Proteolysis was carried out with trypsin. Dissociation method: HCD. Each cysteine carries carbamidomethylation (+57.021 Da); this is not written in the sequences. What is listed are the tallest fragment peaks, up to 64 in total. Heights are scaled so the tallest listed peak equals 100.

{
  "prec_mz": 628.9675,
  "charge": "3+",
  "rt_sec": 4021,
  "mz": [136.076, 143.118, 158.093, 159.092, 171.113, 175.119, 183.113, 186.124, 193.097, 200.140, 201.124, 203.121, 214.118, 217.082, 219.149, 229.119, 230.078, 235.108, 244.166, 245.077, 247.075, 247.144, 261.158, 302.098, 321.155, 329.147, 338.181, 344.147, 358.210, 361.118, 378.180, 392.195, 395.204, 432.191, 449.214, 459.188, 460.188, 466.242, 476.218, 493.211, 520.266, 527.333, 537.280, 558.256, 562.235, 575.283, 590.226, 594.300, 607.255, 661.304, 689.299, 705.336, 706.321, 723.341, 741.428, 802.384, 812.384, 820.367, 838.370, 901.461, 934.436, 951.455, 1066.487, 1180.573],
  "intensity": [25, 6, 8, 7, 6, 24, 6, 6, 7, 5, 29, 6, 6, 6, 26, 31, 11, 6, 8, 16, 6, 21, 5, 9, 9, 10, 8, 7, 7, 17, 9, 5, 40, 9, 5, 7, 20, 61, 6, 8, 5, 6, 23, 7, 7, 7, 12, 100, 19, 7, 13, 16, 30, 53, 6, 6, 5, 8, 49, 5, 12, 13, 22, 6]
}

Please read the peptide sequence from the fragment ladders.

Precursor: m/z 628.9675; charge: 3+; neutral mass: 1883.881 Da.

y-ion series, C-terminus onward, starting at 19.018 (water plus a proton):
y1 175.119: +156.101 = R
y2 338.181: +163.062 = Y
y3 395.204: +57.023 = G
y4 466.242: +71.038 = A
y5 537.280: +71.038 = A
y6 594.300: +57.020 = G
y7 723.341: +129.041 = E
y8 838.370: +115.029 = D
y9 951.455: +113.085 = L/I
y10 1066.487: +115.032 = D
MH+ minus the last y ion: 818.40 = a gap, not read here

b ions in order from the N-terminus, measured from a proton (1.007):
b2 247.144: +246.137 = a mass that would fit F + V
b4 493.211: +246.067 = a mass that would fit D + M
b5 607.255: +114.044 = N
b6 706.321: +99.066 = V
b8 934.436: +228.115 = a mass that would fit D + L/I, or E + V

Given the precursor mass, the b ion at 706.321 and the y ion at 1066.487 break bonds that are 113.09 apart: L/I

Putting the steps together: [246.137][246.067]NVLDLDEGAAGYR. This is not a full sequence. L is written for L/I.

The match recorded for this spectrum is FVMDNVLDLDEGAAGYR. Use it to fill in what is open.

The gap of 246.137 is FV, calculated 246.137.
The gap of 246.067 is MD, calculated 246.067.
Whole peptide: calculated 1883.872 Da, measured 1883.881.

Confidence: near certain
Peak assignments:
y1 175.119
y2 338.181
y3 395.204
y4 466.242
y5 537.280
y6 594.300
y7 723.341
y8 838.370
y9 951.455
y10 1066.487
b2 247.144
b4 493.211
b5 607.255
b6 706.321
b8 934.436
y1-17 158.093
y2-17 321.155
y4-17 449.214
y7-18 705.336
y8-18 820.367
b5-17 590.226
b6-17 689.299
b7-17 802.384
a2 219.149
internal NV-28 186.124
internal LD-28 201.124
internal NV 214.118
internal DE-28 217.082
internal LD 229.119
internal DN 230.078
internal DE 245.077
internal MD 247.075
internal DEG 302.098
internal DNV 329.147
internal DLD 344.147
internal MDN 361.118
internal VMDN 460.188
imm. Y 136.076